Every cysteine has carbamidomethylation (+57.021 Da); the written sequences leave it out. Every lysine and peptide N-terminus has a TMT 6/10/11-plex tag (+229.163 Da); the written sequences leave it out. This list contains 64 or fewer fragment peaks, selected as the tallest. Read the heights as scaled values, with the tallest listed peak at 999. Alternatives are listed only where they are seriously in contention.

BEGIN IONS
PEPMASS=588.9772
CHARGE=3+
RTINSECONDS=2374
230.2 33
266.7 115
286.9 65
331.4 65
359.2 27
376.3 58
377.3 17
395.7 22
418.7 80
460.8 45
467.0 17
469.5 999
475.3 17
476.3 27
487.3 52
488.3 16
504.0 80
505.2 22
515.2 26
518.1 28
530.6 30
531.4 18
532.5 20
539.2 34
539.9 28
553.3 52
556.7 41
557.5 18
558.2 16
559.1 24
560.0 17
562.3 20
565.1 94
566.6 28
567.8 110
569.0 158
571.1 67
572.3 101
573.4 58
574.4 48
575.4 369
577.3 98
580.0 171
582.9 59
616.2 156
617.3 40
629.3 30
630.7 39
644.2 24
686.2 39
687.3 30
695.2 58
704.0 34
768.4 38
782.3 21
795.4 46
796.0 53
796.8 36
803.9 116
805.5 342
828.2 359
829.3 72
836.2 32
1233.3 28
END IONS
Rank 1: EQEPDFEEKR, probability 99%
PTMs: only the fixed ones
Molecular formula: C71[13C]8H123N17[15N]2O26
Calculated mass: 1763.9096 Da
Mass error: +0.1 ppm
Intensity explained: 46%
Bonds covered: 7 of 9
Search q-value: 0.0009
From protein: Zinc finger CCCH domain-containing protein 18 (ZC3H18, Q86VM9)
Location: 320-329
Species: Homo sapiens
Neutral mass: 1763.910 Da
Annotated peaks: {"266.7": "y2++", "359.2": "b1+", "395.7": "y4++", "469.5": "y5++ or y9+++", "487.3": "b2+", "488.3": "b2+ iso1", "532.5": "y2+", "575.4": "y7++", "616.2": "b3+", "704.0": "y9++", "796.0": "b9++", "828.2": "b5+", "829.3": "b5+ iso1", "1233.3": "b8+"}

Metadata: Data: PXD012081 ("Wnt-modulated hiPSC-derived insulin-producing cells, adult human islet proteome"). Taxonomy: Homo sapiens. Sample details: run type: fraction series; material: hiPSC-derived pancreatic endocrine cells and adult pancreatic islets (mixed in TMT pool); extract: basic pH reversed-phase peptide fraction. Protein digestion was performed with trypsin. Run on Orbitrap Fusion, fragmented with CID. Expect fragment mass errors of up to 0.5 m/z.